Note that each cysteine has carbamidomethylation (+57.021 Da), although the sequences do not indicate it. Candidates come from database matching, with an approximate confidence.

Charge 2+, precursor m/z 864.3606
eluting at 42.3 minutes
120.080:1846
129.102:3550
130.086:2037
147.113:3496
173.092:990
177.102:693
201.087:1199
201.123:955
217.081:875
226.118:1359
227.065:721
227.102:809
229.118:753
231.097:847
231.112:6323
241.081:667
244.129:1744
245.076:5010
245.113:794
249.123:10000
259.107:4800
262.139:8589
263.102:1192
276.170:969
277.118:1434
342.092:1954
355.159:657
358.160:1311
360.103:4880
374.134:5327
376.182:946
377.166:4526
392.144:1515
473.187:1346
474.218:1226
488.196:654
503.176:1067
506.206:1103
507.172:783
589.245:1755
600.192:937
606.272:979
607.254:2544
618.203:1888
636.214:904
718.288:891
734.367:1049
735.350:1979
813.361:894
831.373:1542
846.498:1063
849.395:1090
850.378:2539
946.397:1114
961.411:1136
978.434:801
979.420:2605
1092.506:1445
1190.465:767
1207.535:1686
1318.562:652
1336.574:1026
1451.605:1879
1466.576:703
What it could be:
1. EFDEDLEDKTEN[Deamidated]DK [firm]
Calculated monoisotopic mass: 1726.7057 Da | Precursor error: +0.5 ppm | Explained intensity: 79% | Bonds covered: 12 of 13 | Organism: Homo sapiens | Observed mass: 1726.707 Da | Order taken from the database: E1-F2
Identified fragments:
120.080:1846 "imm F"
129.102:3550 "y1-H2O"
130.086:2037 "y1-NH3"
147.113:3496 "y1"
173.092:990 "?"
177.102:693 "?"
201.087:1199 "?"
201.123:955 "int(DL-CO)"
217.081:875 "int(DE-CO)"
226.118:1359 "?"
227.065:721 "int(DE-H2O)"
227.102:809 "?"
229.118:753 "int(DL)"
231.097:847 "int(TE)"
231.112:6323 "?"
241.081:667 "?"
244.129:1744 "y2-H2O"
245.076:5010 "int(DE)"
245.113:794 "y2-NH3"
249.123:10000 "a2"
259.107:4800 "b2-H2O"
262.139:8589 "y2"
263.102:1192 "int(FD)"
276.170:969 "?"
277.118:1434 "b2"
342.092:1954 "int(DED-H2O)"
355.159:657 "?"
358.160:1311 "int(EDL)"
360.103:4880 "int(DED)"
374.134:5327 "b3-H2O"
376.182:946 "?"
377.166:4526 "y3"
392.144:1515 "b3"
473.187:1346 "int(DEDL)"
474.218:1226 "int(EDKT)"
488.196:654 "y4-H2O"
503.176:1067 "b4-H2O"
506.206:1103 "y4"
507.172:783 "int(FDED)"
589.245:1755 "y5-H2O"
600.192:937 "?"
606.272:979 "?"
607.254:2544 "y5"
618.203:1888 "b5-H2O"
636.214:904 "b5"
718.288:891 "?"
734.367:1049 "?"
735.350:1979 "y6"
813.361:894 "?"
831.373:1542 "?"
846.498:1063 "?"
849.395:1090 "?"
850.378:2539 "y7"
946.397:1114 "?"
961.411:1136 "y8-H2O"
978.434:801 "?"
979.420:2605 "y8"
1092.506:1445 "y9"
1190.465:767 "?"
1207.535:1686 "y10"
1318.562:652 "y11-H2O"
1336.574:1026 "y11"
1451.605:1879 "y12"
1466.576:703 "b12"

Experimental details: Taxonomy: Homo sapiens. Proteolysis: trypsin. Ion dissociation was performed by HCD.